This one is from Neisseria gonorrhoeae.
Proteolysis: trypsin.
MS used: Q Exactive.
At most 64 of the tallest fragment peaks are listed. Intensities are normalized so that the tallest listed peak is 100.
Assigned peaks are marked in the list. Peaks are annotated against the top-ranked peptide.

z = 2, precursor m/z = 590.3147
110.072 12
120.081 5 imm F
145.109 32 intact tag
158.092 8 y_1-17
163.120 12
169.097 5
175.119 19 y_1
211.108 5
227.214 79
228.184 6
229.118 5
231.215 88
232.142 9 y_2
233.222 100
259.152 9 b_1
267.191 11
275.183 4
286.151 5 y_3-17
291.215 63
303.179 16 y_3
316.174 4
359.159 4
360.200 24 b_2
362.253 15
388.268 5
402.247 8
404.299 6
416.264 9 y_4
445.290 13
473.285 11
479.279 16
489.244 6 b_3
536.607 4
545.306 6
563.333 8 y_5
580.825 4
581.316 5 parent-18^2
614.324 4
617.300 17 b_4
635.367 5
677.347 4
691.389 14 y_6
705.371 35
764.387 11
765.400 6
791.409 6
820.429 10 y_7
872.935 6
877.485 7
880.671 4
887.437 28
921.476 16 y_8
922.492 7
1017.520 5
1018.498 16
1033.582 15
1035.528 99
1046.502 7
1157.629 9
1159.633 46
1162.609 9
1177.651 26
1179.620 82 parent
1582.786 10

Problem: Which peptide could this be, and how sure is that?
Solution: (+144.10)-NTEQFIAGR
Certainty: 99%
Next best: none in contention

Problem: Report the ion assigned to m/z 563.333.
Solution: The peak at m/z 563.333 is assigned to y_5, which represents the last 5 residues (FIAGR), charge 1+.